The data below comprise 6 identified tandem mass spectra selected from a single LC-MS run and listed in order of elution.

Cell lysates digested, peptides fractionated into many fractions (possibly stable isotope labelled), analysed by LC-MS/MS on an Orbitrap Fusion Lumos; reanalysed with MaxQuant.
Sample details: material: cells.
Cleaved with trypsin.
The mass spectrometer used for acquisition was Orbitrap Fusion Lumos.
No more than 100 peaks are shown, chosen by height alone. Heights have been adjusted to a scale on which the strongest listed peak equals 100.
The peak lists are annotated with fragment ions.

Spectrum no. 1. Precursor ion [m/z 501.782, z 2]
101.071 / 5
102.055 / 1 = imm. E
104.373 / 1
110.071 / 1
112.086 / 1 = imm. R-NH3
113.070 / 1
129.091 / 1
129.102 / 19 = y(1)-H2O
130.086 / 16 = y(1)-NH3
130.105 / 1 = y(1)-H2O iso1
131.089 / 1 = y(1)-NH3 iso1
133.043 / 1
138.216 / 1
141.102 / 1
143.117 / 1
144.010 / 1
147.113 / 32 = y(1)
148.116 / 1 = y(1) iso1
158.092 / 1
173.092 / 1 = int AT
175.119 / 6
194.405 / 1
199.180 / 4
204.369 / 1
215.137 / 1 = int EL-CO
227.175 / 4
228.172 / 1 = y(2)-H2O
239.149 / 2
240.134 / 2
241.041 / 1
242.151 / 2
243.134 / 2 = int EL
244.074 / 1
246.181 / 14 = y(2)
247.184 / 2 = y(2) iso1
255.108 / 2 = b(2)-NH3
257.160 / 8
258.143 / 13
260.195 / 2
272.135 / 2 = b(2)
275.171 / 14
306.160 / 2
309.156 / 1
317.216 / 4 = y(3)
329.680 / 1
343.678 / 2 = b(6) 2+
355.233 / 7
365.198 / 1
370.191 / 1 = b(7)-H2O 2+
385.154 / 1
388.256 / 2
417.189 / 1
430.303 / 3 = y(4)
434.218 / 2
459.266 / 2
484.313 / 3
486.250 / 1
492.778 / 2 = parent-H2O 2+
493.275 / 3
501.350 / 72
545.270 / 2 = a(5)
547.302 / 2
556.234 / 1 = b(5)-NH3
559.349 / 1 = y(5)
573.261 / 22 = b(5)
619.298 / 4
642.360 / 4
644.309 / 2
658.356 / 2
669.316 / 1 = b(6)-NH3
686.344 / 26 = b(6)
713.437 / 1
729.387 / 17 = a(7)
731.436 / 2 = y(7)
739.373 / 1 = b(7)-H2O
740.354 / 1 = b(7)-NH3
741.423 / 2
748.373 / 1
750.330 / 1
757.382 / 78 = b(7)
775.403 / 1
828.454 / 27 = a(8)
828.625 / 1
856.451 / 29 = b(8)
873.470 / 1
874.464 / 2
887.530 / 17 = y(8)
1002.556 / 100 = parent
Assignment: DRATELAVK
Match confidence: 0.99
Runners-up: none
Matched intensity: 69%

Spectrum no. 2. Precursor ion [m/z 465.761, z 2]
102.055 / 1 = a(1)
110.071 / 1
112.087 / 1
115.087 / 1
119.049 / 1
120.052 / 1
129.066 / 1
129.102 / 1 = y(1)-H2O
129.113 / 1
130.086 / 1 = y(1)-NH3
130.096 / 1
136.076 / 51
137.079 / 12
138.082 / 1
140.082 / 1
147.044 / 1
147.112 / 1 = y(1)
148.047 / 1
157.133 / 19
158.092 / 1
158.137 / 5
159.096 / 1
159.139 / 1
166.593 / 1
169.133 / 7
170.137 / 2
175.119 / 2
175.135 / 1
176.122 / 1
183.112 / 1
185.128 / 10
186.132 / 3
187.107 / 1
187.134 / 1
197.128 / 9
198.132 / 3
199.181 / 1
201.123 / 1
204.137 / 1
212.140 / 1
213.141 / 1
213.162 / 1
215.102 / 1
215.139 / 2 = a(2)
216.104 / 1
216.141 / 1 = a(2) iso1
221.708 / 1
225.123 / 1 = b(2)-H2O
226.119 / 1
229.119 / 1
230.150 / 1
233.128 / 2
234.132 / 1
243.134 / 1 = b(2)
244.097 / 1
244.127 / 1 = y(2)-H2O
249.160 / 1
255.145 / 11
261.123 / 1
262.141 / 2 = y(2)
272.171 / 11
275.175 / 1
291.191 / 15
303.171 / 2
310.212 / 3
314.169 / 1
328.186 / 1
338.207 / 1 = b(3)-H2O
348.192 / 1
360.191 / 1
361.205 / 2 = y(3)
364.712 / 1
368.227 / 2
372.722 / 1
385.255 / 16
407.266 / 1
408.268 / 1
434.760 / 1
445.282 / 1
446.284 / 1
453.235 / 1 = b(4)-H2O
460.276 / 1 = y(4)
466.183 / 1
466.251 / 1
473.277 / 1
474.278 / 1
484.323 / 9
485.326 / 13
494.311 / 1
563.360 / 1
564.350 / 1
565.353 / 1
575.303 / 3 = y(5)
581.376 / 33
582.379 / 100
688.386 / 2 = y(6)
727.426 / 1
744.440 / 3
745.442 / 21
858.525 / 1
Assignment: ELLDVVDK
Match confidence: 0.90
Runners-up: none
Matched intensity: 4%

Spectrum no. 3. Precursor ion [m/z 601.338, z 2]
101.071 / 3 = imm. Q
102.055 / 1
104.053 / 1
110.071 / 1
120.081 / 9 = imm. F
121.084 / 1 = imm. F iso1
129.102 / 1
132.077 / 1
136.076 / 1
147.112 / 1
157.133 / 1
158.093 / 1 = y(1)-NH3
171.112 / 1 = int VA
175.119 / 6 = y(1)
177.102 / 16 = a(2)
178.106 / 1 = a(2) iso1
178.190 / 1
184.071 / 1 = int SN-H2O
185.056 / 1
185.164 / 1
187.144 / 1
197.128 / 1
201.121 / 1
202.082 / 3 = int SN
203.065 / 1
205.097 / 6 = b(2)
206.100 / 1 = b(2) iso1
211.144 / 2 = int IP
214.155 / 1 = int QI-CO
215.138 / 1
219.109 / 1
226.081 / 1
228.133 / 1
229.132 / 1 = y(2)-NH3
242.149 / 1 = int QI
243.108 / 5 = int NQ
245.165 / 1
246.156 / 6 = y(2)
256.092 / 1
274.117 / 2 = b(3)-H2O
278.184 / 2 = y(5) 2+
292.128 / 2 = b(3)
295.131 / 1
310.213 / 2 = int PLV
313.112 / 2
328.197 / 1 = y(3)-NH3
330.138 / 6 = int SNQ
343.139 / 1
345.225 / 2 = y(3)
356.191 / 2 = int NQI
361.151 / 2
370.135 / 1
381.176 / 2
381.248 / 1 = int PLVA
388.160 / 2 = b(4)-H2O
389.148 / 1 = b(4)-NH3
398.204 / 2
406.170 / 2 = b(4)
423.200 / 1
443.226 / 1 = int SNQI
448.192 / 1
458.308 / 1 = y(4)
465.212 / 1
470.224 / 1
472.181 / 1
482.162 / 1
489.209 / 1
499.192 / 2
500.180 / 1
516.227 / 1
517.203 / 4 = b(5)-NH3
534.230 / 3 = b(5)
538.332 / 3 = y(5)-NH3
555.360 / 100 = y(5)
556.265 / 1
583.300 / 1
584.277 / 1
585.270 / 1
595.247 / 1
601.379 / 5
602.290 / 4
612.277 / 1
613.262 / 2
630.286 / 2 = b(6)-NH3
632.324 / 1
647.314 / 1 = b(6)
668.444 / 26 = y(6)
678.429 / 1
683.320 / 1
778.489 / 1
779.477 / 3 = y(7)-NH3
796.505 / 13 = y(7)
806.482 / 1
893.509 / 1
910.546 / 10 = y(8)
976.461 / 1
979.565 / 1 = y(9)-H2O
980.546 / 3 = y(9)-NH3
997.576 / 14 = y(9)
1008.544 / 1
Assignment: GFSNQIPLVAR
Match confidence: 0.99
Runners-up: none
Matched intensity: 82%

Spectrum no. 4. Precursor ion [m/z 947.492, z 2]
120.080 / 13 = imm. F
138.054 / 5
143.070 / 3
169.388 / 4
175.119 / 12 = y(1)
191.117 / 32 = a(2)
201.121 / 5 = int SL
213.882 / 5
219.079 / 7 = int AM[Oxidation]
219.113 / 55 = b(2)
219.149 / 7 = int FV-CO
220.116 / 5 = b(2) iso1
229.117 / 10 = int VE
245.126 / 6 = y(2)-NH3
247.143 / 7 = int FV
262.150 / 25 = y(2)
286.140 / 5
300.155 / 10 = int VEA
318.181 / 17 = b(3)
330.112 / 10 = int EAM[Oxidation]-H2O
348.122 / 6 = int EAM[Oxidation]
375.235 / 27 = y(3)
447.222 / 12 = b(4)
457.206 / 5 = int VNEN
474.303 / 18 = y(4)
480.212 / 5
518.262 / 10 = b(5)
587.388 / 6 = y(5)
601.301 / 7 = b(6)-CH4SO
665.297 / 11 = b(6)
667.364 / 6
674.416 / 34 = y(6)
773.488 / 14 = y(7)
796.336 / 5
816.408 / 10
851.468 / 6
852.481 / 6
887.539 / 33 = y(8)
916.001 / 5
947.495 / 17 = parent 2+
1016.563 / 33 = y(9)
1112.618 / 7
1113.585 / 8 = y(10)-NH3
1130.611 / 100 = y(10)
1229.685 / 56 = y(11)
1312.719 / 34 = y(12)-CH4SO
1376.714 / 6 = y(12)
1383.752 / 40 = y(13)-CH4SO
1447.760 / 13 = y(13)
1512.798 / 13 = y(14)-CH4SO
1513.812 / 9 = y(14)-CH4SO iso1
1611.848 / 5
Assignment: AFVEAM[Oxidation]VNENVSLVISR
Match confidence: 0.95
Runners-up: none
Matched intensity: 90%

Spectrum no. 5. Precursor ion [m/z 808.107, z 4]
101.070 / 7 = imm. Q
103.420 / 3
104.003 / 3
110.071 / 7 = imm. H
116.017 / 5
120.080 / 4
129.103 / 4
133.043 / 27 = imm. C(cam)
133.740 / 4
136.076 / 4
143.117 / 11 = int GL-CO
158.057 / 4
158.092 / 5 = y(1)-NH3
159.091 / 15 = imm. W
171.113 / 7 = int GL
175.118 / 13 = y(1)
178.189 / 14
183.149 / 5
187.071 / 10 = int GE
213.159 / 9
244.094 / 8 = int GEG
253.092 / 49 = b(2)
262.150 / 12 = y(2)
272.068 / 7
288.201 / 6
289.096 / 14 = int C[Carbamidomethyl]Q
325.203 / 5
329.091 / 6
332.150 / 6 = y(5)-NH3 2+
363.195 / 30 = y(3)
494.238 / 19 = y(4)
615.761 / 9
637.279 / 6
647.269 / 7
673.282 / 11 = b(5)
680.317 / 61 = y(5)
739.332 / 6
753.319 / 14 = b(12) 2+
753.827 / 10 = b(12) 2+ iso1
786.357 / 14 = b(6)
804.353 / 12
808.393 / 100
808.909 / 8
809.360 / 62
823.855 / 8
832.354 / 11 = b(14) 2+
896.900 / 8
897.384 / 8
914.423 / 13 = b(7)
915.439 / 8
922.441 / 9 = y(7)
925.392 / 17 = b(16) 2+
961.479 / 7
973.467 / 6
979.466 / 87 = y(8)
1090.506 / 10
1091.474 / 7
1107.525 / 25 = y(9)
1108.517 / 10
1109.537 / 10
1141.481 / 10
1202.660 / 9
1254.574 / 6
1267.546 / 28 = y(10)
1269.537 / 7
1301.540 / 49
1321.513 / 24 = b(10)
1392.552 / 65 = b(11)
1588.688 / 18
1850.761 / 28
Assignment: DHPWHIQSC[Carbamidomethyl]C[Carbamidomethyl]ALTGEGLC[Carbamidomethyl]QGLEWMTSR
Match confidence: 0.99
Runners-up: none
Matched intensity: 56%

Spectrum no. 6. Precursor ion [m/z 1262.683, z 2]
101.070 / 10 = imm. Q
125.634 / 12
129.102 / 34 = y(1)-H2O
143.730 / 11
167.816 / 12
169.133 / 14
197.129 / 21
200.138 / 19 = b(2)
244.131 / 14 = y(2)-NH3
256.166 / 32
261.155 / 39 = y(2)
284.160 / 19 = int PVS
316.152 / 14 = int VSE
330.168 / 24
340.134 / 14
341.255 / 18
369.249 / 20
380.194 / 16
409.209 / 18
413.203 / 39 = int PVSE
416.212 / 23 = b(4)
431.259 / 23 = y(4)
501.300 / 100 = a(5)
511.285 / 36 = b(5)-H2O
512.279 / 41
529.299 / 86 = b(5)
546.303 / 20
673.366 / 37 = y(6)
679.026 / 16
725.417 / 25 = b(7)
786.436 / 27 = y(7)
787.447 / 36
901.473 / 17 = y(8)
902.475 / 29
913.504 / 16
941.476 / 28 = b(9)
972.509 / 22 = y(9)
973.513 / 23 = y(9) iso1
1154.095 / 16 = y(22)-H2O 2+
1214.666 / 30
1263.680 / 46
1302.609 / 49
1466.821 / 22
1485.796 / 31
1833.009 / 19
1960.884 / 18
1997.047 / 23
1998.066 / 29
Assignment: KASELPVSEVASILQADLQNGLNK
Match confidence: 0.90
Runners-up: none
Matched intensity: 51%